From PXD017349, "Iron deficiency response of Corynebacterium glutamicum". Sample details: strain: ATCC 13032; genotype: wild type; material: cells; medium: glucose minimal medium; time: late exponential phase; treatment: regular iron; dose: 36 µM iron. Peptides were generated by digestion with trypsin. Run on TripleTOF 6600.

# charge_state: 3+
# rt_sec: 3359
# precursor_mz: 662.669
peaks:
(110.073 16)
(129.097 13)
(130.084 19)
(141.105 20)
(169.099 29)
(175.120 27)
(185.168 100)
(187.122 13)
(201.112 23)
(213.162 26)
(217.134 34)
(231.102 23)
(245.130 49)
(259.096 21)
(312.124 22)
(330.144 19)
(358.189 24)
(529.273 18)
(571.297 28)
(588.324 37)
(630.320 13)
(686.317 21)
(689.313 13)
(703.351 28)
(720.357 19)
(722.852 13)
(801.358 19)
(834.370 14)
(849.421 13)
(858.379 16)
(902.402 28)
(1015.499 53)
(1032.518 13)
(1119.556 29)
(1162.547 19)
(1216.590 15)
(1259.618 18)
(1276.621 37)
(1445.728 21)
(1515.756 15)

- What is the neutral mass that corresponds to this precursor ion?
  Neutral mass = 3 × (m/z − 1.00728) = 1984.985 Da.

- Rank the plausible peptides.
  1. LVEEAPAPFLTDDQRER	99%

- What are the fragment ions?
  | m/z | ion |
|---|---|
| 175.120 | y1 |
| 588.324 | y4 |
| 703.351 | y5 |
| 1032.518 | y8 |
| 1276.621 | y10 |
| 722.852 | y12^2+ |
| 1515.756 | y13 |
| 213.162 | b2 |
| 571.297 | y4-NH3 |
| 686.317 | y5-NH3 |
| 801.358 | y6-NH3 |
| 902.402 | y7-NH3 |
| 1015.499 | y8-NH3 |
| 1162.547 | y9-NH3 |
| 1259.618 | y10-NH3 |
| 185.168 | a2 |
| 169.099 | internal AP |
| 217.134 | internal PF-CO |
| 245.130 | internal PF |
| 259.096 | internal EE |
| 689.313 | internal PFLTDD |

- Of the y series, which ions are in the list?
  y1, y4, y5, y8, y10, y12 and y13.

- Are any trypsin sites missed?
  It contains 1, located after R15.

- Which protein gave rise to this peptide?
  Biotin-dependent acyl-coenzyme A carboxylase alpha3 subunit (Cgl0700, Q79VI2), residues 244 to 260.

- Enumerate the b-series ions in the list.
  b2.